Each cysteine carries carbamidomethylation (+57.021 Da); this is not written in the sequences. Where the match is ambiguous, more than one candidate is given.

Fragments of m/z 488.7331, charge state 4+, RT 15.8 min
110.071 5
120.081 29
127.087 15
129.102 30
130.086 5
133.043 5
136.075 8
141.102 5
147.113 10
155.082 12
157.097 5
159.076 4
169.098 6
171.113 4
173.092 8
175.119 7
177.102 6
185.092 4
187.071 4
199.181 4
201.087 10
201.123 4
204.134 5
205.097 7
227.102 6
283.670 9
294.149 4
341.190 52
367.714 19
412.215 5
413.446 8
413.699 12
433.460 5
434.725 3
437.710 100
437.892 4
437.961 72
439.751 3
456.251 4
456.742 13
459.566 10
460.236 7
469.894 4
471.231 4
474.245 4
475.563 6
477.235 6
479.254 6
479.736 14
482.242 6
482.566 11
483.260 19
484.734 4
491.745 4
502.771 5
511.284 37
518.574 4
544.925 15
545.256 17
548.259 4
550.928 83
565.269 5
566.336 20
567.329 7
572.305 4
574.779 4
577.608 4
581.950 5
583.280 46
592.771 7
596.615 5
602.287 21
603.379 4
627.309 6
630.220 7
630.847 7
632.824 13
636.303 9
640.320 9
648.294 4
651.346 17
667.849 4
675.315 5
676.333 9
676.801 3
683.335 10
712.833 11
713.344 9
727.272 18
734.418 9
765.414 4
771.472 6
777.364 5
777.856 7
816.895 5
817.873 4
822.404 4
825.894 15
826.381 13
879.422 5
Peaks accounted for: {"y_14(4+)": 437.710, "y_13(3+)": 550.928, "y_14(4+)+i": 437.961, "y_7(3+)": 341.190, "y_14(3+)": 583.280, "y_7(2+)": 511.284, "immonium F": 120.081, "y_15(3+)": 602.287, "y_13(2+)": 825.894, "y_13(4+)+i": 413.699, "y_11(2+)": 712.833, "immonium Y": 136.075, "y_13(4+)": 413.446, "b_2": 205.097, "internal PEGCAD": 630.220, "y_1": 175.119, "y_11(3+)": 475.563, "a_2": 177.102, "y_12(2+)": 777.364, "immonium H": 110.071, "y_7-NH3(2+)": 502.771, "y_10-H2O(2+)": 675.315, "immonium C(cam)": 133.043, "y_12(3+)": 518.574}
Top candidate: FGPPEGCADHRPHRYR, 0.90
Mods: only the fixed ones
Elemental formula: C84H122N30O23S
Monoisotopic mass: 1950.9020 Da
Precursor error: +0.7 ppm
Intensity explained: 49%
Observed mass: 1950.903 Da

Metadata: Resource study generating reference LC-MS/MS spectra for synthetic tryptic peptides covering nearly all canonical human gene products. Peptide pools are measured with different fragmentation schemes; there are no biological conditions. Sample conditions: run type: standard. Fragmentation was carried out by HCD. Source: synthetic peptides.